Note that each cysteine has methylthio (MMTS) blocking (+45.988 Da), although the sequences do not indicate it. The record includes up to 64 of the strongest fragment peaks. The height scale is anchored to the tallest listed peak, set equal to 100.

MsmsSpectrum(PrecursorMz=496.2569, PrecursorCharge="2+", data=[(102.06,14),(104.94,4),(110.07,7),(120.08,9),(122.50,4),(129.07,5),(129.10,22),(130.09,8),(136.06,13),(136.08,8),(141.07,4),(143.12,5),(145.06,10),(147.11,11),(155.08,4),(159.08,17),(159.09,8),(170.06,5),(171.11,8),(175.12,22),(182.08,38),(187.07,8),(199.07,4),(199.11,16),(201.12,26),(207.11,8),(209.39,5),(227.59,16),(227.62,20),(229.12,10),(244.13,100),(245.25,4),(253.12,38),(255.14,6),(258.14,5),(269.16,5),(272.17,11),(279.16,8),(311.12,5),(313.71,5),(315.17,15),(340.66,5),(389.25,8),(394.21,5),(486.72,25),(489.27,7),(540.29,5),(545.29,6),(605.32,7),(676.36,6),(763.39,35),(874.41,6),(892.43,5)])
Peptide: VESASETIR
Estimated confidence: 99%
Monoisotopic mass: 990.4982 Da
Precursor mass error: +1.1 ppm
Bond coverage: 6 of 8
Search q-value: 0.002
Species: Homo sapiens
Residues the ladder does not order: S5-E6, T7-I8
Fragment annotation: 102.06 -> immonium E, 175.12 -> y1, 201.12 -> a2, 229.12 -> b2, 389.25 -> y3, 605.32 -> y5, 676.36 -> y6, 763.39 -> y7, 874.41 -> y8-18, 892.43 -> y8

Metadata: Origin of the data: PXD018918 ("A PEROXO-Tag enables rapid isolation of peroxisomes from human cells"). The sample was sourced from Homo sapiens. Experimental condition: strain: HEK293T; material: whole-cell lysate; extract: none (whole-cell digest); pool: Control-PEROXO and HA-PEROXO cells combined, high pH fractionated. Proteolysis: trypsin. The data come from Q Exactive HF-X.